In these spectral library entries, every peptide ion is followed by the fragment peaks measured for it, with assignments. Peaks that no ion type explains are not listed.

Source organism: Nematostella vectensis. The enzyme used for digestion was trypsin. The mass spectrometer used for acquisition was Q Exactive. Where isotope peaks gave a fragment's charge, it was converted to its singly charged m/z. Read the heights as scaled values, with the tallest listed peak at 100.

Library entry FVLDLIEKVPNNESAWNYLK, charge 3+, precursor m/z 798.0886
[201.12,5] internal LD-CO
[212.10,4] internal PN
[219.15,51] a2
[229.12,8] internal LD
[240.13,10] internal EK-H2O
[243.13,3] internal IE
[247.14,27] b2
[258.15,6] internal EK
[260.20,5] y2
[342.20,15] internal LDL
[357.21,8] internal EKV
[360.23,3] b3
[371.23,3] internal IEK
[423.26,3] y3
[441.27,2] internal VLDL
[455.19,3] internal PNNE
[455.29,3] internal LDLI
[470.30,9] internal IEKV
[471.24,5] internal DLIE
[475.25,10] b4
[537.30,4] y4
[588.34,5] b5
[723.38,9] y5
[794.42,6] y6
[881.45,13] y7
[1008.50,9] y17-NH3²⁺
[1057.63,6] b9
[1124.54,6] y9
[1238.58,4] y10
[1318.60,7] y11-NH3
[1335.63,100] y11
[1434.70,10] y12
[1562.79,6] y13
[1691.83,8] y14
[1804.93,8] y15
[1917.99,8] y16
[2033.03,11] y17
[2146.11,23] y18
How sure: near certain, 99%

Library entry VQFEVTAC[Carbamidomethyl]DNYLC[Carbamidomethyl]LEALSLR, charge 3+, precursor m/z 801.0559
[175.12,19] y1
[211.11,10] b2-NH3
[228.13,20] b2
[375.24,19] y3
[488.32,18] y4
[504.24,19] b4
[559.35,21] y5
[603.32,14] b5
[688.40,53] y6
[961.52,100] y8
[1074.59,70] y9
[1237.68,14] y10
How sure: near certain, 99%

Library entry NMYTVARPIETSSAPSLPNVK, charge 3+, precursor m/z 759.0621
[173.13,4] internal TV-CO
[201.12,4] internal TV
[212.10,12] internal PN
[218.10,31] a2
[246.09,23] b2
[246.18,4] y2
[311.17,9] internal PNV
[409.15,24] b3
[457.28,54] y4
[492.19,5] b4-H2O
[608.34,4] internal PSLPNV
[657.39,5] y6
[754.45,100] y7
[825.48,12] y8
[836.41,8] b7
[912.51,7] y9
[999.54,6] y10
[1006.51,7] b19-H2O²⁺
[1175.58,7] b10
[1276.64,6] b11
[1595.87,5] y15
[1666.91,17] y16
[1765.99,24] y17
[1848.99,5] y18-H2O
[1867.03,72] y18
[2013.07,10] y19-NH3
[2030.09,94] y19
How sure: near certain, 99%

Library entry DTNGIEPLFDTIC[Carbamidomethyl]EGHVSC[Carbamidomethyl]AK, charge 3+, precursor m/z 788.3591
[172.07,7] internal NG
[183.15,9] internal PL-CO
[189.09,6] a2
[199.07,6] b2-H2O
[211.14,8] internal PL
[215.14,5] internal TI
[217.08,9] b2
[218.15,4] y2
[243.13,5] internal IE
[285.16,7] internal NGI
[313.11,2] b3-H2O
[370.13,5] b4-H2O
[378.18,4] y3
[388.15,34] b4
[414.20,27] internal NGIE
[465.21,20] y4
[473.24,16] a5
[484.20,4] b5-NH3
[501.23,4] b5
[564.28,6] y5
[612.26,3] b6-H2O
[631.29,4] y11²⁺
[701.34,4] y6
[758.36,15] y7
[887.40,7] y8
[1047.43,36] y9
[1160.52,13] y10
[1261.56,13] y11
[1376.59,28] y12
[1523.66,27] y13
[1636.75,6] y14
[1715.79,12] y15-H2O
[1733.80,100] y15
[1844.83,43] y16-H2O
[1862.84,21] y16
How sure: near certain, 99%